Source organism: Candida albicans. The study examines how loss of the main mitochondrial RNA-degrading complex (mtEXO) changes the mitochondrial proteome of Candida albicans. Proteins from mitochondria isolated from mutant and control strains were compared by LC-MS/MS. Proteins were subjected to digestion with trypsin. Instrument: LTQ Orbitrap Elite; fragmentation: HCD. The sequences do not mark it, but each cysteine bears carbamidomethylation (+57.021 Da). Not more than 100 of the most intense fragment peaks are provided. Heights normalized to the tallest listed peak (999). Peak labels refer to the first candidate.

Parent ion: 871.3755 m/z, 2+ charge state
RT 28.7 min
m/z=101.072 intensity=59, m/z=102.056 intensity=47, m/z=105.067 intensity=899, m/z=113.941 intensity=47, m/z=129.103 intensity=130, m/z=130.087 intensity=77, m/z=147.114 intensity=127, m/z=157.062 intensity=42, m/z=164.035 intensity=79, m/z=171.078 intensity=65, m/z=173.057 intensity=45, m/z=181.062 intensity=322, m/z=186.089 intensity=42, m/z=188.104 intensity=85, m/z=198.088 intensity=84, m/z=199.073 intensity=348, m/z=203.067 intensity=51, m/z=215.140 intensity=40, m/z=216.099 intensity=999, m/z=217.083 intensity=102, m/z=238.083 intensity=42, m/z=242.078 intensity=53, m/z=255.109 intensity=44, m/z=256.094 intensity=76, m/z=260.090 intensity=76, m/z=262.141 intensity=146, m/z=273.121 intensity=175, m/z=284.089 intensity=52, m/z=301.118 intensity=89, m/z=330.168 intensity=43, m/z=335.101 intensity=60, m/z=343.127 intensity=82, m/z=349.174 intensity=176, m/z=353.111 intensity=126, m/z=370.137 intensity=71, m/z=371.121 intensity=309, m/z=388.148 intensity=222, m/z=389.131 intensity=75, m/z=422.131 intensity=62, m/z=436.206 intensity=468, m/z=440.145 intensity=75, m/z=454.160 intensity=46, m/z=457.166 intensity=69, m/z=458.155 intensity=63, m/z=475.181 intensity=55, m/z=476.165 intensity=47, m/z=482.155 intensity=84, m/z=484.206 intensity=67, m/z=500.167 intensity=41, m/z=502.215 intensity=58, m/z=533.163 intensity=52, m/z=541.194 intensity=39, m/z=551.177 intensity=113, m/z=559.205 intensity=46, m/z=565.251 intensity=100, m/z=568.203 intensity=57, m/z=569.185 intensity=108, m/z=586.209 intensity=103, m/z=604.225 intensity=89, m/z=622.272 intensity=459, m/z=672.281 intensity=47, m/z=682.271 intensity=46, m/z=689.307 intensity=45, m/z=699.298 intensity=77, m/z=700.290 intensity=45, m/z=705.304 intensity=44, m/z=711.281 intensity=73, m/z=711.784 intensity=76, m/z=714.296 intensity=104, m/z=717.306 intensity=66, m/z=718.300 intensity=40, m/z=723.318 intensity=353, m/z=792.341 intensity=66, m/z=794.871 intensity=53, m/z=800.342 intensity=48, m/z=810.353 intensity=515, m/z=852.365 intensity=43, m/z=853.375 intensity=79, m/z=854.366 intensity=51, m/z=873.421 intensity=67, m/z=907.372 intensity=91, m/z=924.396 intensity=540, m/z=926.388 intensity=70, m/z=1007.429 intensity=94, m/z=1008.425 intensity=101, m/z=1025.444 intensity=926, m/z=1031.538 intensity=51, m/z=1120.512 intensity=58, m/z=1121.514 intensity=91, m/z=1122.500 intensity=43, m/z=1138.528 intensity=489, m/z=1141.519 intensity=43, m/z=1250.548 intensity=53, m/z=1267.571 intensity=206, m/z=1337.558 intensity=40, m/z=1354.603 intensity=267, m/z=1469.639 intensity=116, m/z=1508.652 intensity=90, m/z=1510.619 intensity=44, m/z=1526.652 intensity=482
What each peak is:
- y1, 147.114
- y2, 262.141
- y3, 349.174
- y4, 436.206
- y5, 565.251
- y6, 622.272
- y7, 723.318
- y8, 810.353
- y9, 924.396
- y10, 1025.444
- y11, 1138.528
- y12, 1267.571
- y13, 1354.603
- y14, 1469.639
- y15, 1526.652
- b2, 216.099
- b3, 273.121
- b4, 388.148
- b5, 475.181
- b6, 604.225
- b7, 717.306
- y1-H2O, 129.103
- y1-NH3, 130.087
- y7-H2O, 705.304
- y8-H2O, 792.341
- y9-NH3, 907.372
- y10-H2O, 1007.429
- y10-NH3, 1008.425
- y11-H2O, 1120.512
- y12-NH3, 1250.548
- y15-H2O, 1508.652
- b2-H2O, 198.088
- b2-NH3, 199.073
- b3-H2O, 255.109
- b3-NH3, 256.094
- b4-H2O, 370.137
- b4-NH3, 371.121
- b5-H2O, 457.166
- b5-NH3, 458.155
- b6-H2O, 586.209
- b7-H2O, 699.298
- b8-H2O, 800.342
- a2, 188.104
- internal-GD, 173.057
- internal-QG, 186.089
- internal-DS, 203.067
- internal-LT, 215.140
- internal-SE, 217.083
- internal-GDS-H2O, 242.078
- internal-GDS, 260.090
- internal-QGD, 301.118
- internal-SEL, 330.168
- internal-GDSE, 389.131
- immonium Q, 101.072
- immonium E, 102.056
Peptide: SQGDSELTNSTGESSDK [0.99]
Formula: C66H108N20O35
Error: +4.5 ppm
Matched intensity: 72%
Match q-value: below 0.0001
Protein match: Mitochondrial 54S ribosomal protein YmL40 (MRPL40, Q5A6S0)
Location: 319-335
Observed mass: 1740.736 Da